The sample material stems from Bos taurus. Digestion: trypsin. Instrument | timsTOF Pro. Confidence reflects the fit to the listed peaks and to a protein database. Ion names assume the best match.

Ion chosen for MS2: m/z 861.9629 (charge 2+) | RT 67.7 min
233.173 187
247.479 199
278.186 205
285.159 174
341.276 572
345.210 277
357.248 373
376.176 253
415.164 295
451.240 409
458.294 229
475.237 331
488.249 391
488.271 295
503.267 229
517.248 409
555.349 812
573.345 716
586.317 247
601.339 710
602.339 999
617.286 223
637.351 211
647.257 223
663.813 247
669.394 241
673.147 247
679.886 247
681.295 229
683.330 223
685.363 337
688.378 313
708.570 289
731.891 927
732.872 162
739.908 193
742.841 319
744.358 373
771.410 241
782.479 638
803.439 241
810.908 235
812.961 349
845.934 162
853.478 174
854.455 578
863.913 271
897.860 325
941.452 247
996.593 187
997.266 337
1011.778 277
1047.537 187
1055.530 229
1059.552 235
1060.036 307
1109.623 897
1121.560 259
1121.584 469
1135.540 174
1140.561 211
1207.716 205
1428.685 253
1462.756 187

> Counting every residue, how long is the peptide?
Peptide length = 14 residues.

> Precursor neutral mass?
(m/z − 1.00728) × 2 = 1721.911 Da.

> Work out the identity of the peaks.
357.25 y3 +LPK
458.29 y4 +T
555.35 y5 +P
669.39 y6 +N
782.48 y7 +I
1109.62 y10 +NNV
1462.76 y12 +W[Trp->Kynurenin]Y
731.89 y12^2
451.24 b3 +FLW[Trp->Kynurenin]
941.45 b7

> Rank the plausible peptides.
1. FLW[Trp->Kynurenin]YNNVINPTLPK, probability 90%

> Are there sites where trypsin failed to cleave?
Count: 0.

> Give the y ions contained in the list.
y3, y4, y5, y6, y7, y10 and y12.